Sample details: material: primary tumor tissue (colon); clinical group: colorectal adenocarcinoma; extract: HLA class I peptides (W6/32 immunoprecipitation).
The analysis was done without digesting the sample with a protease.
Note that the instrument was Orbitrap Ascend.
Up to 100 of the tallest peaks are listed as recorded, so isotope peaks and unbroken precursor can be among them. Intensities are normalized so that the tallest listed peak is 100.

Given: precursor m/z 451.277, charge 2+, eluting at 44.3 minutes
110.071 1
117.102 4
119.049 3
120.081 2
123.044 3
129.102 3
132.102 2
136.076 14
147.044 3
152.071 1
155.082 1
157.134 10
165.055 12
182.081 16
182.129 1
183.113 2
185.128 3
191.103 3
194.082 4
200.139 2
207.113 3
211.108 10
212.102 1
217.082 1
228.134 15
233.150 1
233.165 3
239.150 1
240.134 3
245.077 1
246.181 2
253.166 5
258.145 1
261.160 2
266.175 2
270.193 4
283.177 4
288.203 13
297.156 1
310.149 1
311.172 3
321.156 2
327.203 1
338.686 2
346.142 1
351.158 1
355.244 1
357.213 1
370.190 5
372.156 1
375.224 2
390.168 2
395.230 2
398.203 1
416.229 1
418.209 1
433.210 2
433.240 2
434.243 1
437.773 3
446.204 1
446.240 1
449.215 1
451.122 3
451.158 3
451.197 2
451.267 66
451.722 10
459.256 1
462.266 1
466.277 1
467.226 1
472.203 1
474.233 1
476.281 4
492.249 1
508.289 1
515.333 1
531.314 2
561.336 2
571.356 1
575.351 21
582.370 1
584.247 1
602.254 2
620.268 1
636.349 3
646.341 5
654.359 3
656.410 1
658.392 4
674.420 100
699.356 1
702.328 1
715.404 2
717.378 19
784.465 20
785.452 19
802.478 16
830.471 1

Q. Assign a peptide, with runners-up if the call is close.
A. VQVVRSTL [99%]

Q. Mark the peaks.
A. 132.102: y1; 200.139: a2; 211.108: b2-NH3; 228.134: b2; 233.150: y2; 283.177: b5-NH3++; 327.203: b3; 355.244: int(VVR); 459.256: y4-NH3; 476.281: y4; 575.351: y5; 582.370: b5; 656.410: y6-H2O; 674.420: y6; 784.465: y7-H2O; 785.452: y7-NH3; 802.478: y7

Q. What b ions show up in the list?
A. b2, b3 and b5.

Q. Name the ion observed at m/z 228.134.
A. The ion observed at m/z 228.134 is b2. It represents the first 2 residues (VQ), charge 1+.

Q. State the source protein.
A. Terminal nucleotidyltransferase 5B (TENT5B, Q96A09), residues 87 to 94.